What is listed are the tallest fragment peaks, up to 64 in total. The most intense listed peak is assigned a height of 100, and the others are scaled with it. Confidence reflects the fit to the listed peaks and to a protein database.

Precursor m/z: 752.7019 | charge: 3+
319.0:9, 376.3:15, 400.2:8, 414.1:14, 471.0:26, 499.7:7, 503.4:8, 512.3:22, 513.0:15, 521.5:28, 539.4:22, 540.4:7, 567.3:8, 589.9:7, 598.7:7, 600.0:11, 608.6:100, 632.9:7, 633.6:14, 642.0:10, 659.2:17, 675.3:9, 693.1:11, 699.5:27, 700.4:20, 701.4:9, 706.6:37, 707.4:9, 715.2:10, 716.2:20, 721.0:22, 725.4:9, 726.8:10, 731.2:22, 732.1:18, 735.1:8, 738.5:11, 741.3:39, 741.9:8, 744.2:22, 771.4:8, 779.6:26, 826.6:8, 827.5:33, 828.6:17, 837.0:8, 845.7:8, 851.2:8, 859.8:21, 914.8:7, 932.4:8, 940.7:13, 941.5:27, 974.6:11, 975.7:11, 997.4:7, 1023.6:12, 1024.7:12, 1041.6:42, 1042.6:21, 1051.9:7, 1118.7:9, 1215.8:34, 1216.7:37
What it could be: {"(tmt)-AEHC(cam)VNTPGSFQC(cam)YK(tmt)": "secure, 99%"}
PTMs: a TMT 6/10/11-plex tag on the N-terminus, carbamidomethylation on C4, carbamidomethylation on C13 and a TMT 6/10/11-plex tag on K15
Theoretical neutral mass: 2255.0869 Da
Mass error: -1.3 ppm
Bond coverage: 10 of 14
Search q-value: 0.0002
Protein's organism: Mus musculus
Precursor neutral mass: 2255.084 Da
Marked peaks:
  376.3 y1+
  471.0 b6++
  512.3 b7-H2O++
  521.5 b7++
  539.4 y2+
  540.4 y2+ M+1
  567.3 b3+
  608.6 y8++
  632.9 b10-H2O++
  642.0 b10++
  659.2 y9++
  699.5 y3+
  706.6 b11-H2O++
  716.2 y10++
  779.6 b12++
  826.6 b5+
  827.5 y4+
  828.6 y4+ M+1
  845.7 y12++
  859.8 b13++
  974.6 y5+
  1041.6 b7+
  1042.6 b7+ M+1
  1118.7 y7+
  1215.8 y8+

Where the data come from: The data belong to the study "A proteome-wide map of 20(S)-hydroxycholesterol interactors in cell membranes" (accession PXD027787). The sample originates from Mus musculus. Sample details: strain: NIH3T3; material: cell lysate; extract: biotinylated 20(S)-hydroxycholesterol probe pulldown; method: TMT10plex labelling, real-time search. Enzyme: trypsin. The method of fragmentation was CID. The fragment scans are low resolution (about ±0.5 m/z).